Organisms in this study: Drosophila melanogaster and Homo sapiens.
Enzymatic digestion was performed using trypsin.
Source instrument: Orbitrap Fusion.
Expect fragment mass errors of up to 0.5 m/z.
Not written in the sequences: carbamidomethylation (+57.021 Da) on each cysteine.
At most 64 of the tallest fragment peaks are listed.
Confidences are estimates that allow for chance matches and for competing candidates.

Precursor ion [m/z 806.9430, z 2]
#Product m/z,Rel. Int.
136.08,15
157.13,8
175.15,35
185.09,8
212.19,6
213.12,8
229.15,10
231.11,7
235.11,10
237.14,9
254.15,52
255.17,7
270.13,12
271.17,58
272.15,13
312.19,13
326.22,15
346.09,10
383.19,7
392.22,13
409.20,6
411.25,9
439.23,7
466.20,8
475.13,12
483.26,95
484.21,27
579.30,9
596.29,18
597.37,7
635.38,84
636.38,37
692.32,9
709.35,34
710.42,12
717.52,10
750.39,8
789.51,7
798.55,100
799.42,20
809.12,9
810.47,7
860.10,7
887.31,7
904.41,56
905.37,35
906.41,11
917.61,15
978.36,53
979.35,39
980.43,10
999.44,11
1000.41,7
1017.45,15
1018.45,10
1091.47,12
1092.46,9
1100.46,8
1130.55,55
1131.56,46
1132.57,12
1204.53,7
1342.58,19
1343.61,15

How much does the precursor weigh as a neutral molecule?
First m/z − 1.00728, then × 2: 1611.871 Da.

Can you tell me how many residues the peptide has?
Length: 14 residues.

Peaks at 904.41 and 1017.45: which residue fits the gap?
The observed gap, 113.04, agrees with the residue mass of leucine or isoleucine (L/I), 113.08.

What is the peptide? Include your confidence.
NRPDLIPGDLIYAR
Estimated confidence: 99%

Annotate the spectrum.
175.15: y1, 409.20: y3, 635.38: y5, 750.39: y6, 904.41: y8, 1017.45: y9, 1130.55: y10, 1342.58: y12, 271.17: b2, 483.26: b4, 596.29: b5, 709.35: b6, 978.36: b9, 1091.47: b10, 1204.53: b11, 157.13: y1-H2O, 229.15: y2-NH3, 392.22: y3-NH3, 887.31: y8-NH3, 999.44: y9-H2O, 254.15: b2-NH3, 466.20: b4-NH3, 579.30: b5-NH3, 692.32: b6-NH3, 136.08: imm(Y), 484.21: b4+i, 597.37: b5+i, 636.38: y5+i, 710.42: b6+i, 905.37: y8+i, 979.35: b9+i, 1018.45: y9+i, 1092.46: b10+i, 1131.56: y10+i, 1343.61: y12+i